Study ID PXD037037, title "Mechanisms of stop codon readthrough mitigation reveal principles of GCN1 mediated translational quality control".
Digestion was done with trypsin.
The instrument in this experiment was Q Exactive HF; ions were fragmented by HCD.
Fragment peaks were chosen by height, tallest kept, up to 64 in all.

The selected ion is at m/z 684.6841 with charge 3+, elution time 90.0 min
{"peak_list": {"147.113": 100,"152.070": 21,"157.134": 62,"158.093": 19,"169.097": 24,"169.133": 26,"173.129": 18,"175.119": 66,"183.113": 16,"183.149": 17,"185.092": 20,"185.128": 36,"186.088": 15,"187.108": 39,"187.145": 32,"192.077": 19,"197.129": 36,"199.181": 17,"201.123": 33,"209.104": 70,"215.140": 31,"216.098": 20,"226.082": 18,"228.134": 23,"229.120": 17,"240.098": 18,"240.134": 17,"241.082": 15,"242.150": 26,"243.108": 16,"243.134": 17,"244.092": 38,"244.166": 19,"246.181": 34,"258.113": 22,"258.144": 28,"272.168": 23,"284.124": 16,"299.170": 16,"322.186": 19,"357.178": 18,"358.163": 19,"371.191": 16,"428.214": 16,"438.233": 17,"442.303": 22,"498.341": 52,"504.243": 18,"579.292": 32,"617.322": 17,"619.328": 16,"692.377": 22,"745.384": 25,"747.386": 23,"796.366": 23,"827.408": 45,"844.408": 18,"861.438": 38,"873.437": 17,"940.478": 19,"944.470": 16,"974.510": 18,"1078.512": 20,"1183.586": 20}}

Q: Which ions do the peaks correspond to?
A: y1 +K 147.11; y5 619.33; y6 +Q 747.39; y7 +N 861.44; y8 +I 974.51; b2 +AH 209.10; b3 +L 322.19; b5 +EQ 579.29; b6 +I 692.38; b9 +QEE 1078.51; y7-NH3 844.41; b16-H2O(2+) 944.47; int. EIN 357.18; int. LEQ 371.19

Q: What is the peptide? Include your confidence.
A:
1. AHLEQIQEEINQQMGRK	very strong, 99%